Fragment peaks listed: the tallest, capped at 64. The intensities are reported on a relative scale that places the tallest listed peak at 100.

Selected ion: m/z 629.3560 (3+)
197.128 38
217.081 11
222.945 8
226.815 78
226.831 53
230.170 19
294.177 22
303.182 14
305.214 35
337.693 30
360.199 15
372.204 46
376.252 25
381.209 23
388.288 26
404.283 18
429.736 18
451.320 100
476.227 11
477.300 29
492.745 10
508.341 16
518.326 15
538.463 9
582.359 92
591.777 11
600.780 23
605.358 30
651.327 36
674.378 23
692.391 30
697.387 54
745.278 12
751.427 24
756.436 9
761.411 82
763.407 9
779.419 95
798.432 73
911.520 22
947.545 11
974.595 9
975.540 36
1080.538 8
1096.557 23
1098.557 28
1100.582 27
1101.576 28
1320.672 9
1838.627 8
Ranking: {"[TMTpro]-ATQSSPVITDMK[TMTpro]": "secure, 99%"}
Formula: C69[13C]14H142N16[15N]4O26S | Theoretical neutral mass: 1885.0476 Da | Mass error: -0.8 ppm | Share of listed intensity explained: 55% | Order taken from the database: P6-V7
Labelled peaks: [(451.320, "y1"), (582.359, "y2"), (697.387, "y3"), (798.432, "y4"), (911.520, "y5"), (376.252, "b1"), (477.300, "b2"), (605.358, "b3"), (692.391, "b4"), (779.419, "b5"), (975.540, "b7"), (674.378, "b4-H2O"), (761.411, "b5-H2O"), (751.427, "a5"), (947.545, "a7"), (197.128, "PV internal"), (217.081, "TD internal"), (305.214, "tag ion")]

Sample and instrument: The proteins had been digested by trypsin. Data were collected on Orbitrap Fusion Lumos.